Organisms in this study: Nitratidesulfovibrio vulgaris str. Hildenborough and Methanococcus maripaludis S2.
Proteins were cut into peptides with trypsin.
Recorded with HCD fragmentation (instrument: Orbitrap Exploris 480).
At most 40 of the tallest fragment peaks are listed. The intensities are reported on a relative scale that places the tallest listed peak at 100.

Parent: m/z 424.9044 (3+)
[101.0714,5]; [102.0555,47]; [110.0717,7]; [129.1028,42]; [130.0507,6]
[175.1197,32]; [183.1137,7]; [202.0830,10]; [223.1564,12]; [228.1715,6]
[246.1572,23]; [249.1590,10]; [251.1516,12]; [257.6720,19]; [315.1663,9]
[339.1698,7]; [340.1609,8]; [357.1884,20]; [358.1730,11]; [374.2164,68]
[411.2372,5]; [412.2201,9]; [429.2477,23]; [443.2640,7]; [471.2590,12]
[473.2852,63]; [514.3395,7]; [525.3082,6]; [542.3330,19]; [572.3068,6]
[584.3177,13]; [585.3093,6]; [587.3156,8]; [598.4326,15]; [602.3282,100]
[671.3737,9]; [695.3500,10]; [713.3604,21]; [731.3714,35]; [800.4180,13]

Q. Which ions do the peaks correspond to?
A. 175.1197 (y1 +R) | 246.1572 (y2 +A) | 374.2164 (y3 +Q) | 473.2852 (y4 +V) | 602.3282 (y5 +E) | 731.3714 (y6 +E) | 587.3156 (y10++) | 228.1715 (b2 +VK) | 429.2477 (b4 +SN) | 542.3330 (b5 +I) | 671.3737 (b6 +E) | 800.4180 (b7 +E) | 357.1884 (y3-NH3) | 584.3177 (y5-H2O) | 713.3604 (y6-H2O) | 411.2372 (b4-H2O) | 412.2201 (b4-NH3) | 525.3082 (b5-NH3) | 514.3395 (a5) | 202.0830 (internal SN) | 315.1663 (internal SNI) | 443.2640 (internal KSNI) | 101.0714 (imm(Q)) | 102.0555 (imm(E))

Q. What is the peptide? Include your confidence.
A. {"VKSNIEEVQAR": "confident, 99%"}